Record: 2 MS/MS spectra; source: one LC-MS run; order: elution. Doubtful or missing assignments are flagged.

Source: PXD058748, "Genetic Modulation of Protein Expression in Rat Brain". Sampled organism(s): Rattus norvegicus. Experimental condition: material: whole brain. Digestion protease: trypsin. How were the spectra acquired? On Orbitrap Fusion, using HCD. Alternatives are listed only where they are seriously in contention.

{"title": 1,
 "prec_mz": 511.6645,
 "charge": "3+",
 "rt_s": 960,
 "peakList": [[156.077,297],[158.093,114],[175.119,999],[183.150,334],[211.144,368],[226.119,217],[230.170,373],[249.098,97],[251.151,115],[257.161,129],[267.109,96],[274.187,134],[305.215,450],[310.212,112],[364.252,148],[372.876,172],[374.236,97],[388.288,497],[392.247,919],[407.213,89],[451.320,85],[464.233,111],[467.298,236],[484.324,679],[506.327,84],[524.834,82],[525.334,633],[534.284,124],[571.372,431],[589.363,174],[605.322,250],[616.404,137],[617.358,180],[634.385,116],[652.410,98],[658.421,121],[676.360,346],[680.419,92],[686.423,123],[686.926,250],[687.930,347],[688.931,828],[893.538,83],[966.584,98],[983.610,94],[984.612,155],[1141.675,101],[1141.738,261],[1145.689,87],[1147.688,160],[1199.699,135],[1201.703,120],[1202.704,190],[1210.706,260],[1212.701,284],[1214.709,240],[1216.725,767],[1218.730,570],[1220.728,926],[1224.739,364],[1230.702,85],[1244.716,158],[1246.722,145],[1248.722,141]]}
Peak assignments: 175.119 y_1 +R | 274.187 y_2 +V | 484.324 y_4 +PI | 1141.738 y_7 +PQK(+304.21) | 571.372 y_7++ | 392.247 b_1 +(+304.21)-S | 617.358 b_3 +PQ | 525.334 b_4++ +K(+304.21) | 158.093 y_1-NH3 | 257.161 y_2-NH3 | 467.298 y_4-NH3 | 364.252 a_1 | 589.363 a_3 | 310.212 int(PIV) | 658.421 int(PQK(+304.21)) | 305.215 intact tag
Sequences that fit:
1. (+304.21)-SPQK(+304.21)PIVR - fair
Precursor neutral mass: 1531.972 Da

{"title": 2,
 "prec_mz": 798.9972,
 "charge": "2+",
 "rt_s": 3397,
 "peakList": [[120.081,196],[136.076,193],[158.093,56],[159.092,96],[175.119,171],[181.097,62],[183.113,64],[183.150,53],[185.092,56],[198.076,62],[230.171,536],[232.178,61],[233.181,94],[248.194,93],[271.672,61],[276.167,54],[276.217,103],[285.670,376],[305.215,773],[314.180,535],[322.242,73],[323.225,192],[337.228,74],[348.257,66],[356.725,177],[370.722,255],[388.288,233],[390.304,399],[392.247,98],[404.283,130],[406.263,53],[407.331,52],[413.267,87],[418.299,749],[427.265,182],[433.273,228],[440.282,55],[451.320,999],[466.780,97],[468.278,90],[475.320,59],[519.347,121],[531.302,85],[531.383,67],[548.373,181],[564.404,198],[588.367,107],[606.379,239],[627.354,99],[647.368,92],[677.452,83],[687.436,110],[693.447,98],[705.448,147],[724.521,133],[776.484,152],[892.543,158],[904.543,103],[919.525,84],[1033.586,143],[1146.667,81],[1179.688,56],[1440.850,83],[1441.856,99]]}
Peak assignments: 451.320 y_1 +K(+304.21) | 564.404 y_2 +L | 693.447 y_3 +E | 892.543 y_5 +AQ | 1179.688 y_8 +TSV | 418.299 b_1 +(+304.21)-L | 519.347 b_2 +T | 606.379 b_3 +S | 705.448 b_4 +V | 776.484 b_5 +A | 904.543 b_6 +Q | 1033.586 b_7 +E | 1146.667 b_8 +L | 588.367 b_3-H2O | 687.436 b_4-H2O | 390.304 a_1 | 677.452 a_4 | 305.215 intact tag
Sequences that fit:
1. (+304.21)-LTSVAQELK(+304.21) - good
Precursor neutral mass: 1595.980 Da